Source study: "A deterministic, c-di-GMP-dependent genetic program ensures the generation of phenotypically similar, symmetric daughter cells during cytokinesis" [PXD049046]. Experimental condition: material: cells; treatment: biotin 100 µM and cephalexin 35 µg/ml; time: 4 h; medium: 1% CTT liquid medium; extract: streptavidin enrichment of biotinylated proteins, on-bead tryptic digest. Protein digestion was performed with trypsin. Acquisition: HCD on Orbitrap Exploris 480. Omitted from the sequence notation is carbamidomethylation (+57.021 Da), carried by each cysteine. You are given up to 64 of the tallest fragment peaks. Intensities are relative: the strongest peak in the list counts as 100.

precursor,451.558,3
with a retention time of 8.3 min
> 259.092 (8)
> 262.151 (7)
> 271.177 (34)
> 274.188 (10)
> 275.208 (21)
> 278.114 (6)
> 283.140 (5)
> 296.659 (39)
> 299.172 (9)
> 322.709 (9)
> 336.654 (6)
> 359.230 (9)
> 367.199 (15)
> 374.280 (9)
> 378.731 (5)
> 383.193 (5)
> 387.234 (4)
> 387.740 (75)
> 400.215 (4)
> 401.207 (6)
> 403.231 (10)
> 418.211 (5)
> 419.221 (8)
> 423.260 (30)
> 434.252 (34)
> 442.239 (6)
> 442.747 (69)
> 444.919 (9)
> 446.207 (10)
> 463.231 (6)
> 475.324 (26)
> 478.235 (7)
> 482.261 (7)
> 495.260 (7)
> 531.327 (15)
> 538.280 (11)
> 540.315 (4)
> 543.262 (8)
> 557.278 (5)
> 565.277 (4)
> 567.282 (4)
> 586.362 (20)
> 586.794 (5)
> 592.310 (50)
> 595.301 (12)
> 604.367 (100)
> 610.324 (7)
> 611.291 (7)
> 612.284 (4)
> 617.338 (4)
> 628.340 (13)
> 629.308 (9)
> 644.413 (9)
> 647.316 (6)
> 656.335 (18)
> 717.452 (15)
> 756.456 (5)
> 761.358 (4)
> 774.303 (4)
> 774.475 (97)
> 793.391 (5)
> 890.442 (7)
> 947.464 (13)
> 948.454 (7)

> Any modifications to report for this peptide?
No, nothing to report.

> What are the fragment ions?
b2 (278.114), internal-PQG (283.140), y5^2 (296.659), y3 (367.199), b4-NH3 (446.207), b4 (463.231), y4-NH3 (478.235), y4 (495.260), y10^2 (538.280), b5-NH3 (543.262), y11-NH3^2 (586.794), y5 (592.310), y11^2 (595.301), b6-H2O (629.308), b6 (647.316), b7 (761.358), y7 (793.391), y8 (890.442), y9 (947.464)

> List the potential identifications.
YNKGPSNPQGYK
Reliability: 99%

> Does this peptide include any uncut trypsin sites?
missed=1; after K3.

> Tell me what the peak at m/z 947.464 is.
m/z 947.464, ion y9, the last 9 residues (GPSNPQGYK), charge 1+.

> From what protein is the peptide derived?
Molybdopterin oxidoreductase (BHS09_30415, A0AAE6G4P6), residues 808 to 819 (other genes whose proteins hold it: 1).